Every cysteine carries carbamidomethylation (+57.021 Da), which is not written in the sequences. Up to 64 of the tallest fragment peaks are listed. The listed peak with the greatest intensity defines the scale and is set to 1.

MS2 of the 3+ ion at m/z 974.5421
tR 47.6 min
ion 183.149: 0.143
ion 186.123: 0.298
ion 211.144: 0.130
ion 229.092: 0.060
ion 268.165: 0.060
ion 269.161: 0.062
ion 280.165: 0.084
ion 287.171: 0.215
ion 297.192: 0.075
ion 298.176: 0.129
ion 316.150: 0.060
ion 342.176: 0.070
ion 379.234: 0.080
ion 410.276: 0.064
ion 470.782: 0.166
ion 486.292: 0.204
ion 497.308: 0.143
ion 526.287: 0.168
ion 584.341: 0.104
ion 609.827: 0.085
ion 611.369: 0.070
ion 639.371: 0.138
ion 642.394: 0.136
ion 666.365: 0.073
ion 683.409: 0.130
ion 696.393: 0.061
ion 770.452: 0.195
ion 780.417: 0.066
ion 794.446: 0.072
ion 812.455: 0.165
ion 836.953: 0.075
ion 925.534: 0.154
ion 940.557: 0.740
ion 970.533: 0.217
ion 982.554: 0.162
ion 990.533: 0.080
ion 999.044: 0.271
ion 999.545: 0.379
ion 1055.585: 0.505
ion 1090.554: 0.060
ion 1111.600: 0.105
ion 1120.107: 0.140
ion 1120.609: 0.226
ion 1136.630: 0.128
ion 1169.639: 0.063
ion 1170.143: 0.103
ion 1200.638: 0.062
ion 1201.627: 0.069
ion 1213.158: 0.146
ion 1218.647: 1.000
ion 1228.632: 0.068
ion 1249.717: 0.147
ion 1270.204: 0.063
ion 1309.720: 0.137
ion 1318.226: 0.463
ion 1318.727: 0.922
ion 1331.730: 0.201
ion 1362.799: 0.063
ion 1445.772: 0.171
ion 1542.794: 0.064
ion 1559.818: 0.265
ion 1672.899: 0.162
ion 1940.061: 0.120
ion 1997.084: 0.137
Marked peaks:
- 183.149: int PL-CO
- 186.123: int GK
- 211.144: int PL
- 229.092: int NN
- 268.165: int LGP
- 269.161: b(3)-H2O
- 280.165: int PLS-H2O
- 287.171: b(3)
- 298.176: int PLS
- 316.150: int SVE
- 342.176: int LNN
- 470.782: y(8)²⁺
- 486.292: y(4)
- 497.308: b(5)
- 526.287: int PLSVE
- 584.341: b(6)
- 609.827: y(10)²⁺
- 639.371: int PLSVEL
- 642.394: y(5)
- 666.365: y(11)²⁺
- 683.409: b(7)
- 770.452: y(6)
- 780.417: y(13)²⁺
- 794.446: b(8)-H2O
- 812.455: b(8)
- 836.953: y(14)²⁺
- 925.534: b(9)
- 940.557: y(8)
- 970.533: y(17)²⁺
- 982.554: b(10)
- 990.533: y(18)-NH3²⁺
- 999.044: y(18)²⁺
- 999.545: y(18)²⁺ 13C
- 1055.585: y(9)
- 1111.600: y(20)-NH3²⁺
- 1120.107: y(20)²⁺
- 1120.609: y(20)²⁺ 13C
- 1136.630: b(12)
- 1169.639: y(21)²⁺
- 1170.143: y(21)²⁺ 13C
- 1200.638: y(10)-H2O
- 1201.627: y(10)-NH3
- 1213.158: y(22)²⁺
- 1218.647: y(10)
- 1249.717: b(13)
- 1309.720: y(24)-NH3²⁺
- 1318.226: y(24)²⁺
- 1318.727: y(24)²⁺ 13C
- 1331.730: y(11)
- 1362.799: b(14)
- 1445.772: y(12)
- 1542.794: y(13)-NH3
- 1559.818: y(13)
- 1672.899: y(14)
- 1940.061: y(17)
- 1997.084: y(18)
Interpretation: TGKPLSVELGPGLLNNIYDGIQRPLEK - 99%
Calculated mass: 2920.6022 Da | Share of listed intensity explained: 95% | Bonds covered: 18 of 26 | From protein: V-type proton ATPase catalytic subunit A (CTHT_0027860, G0S792) | Neutral mass: 2920.604 Da

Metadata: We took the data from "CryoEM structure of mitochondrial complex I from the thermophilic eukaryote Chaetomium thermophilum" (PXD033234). The sample derives from Thermochaetoides thermophila. Purified complex I reduced with TCEP, alkylated with IAA, digested on S-Trap, C18 desalted; nanoLC on 50 cm C18 column, 45 min gradient, Orbitrap Fusion Lumos data-dependent HCD. Experimental condition: material: purified mitochondrial complex I. Proteins were digested with trypsin. Fragmentation was carried out by HCD, with Orbitrap Fusion Lumos as the instrument.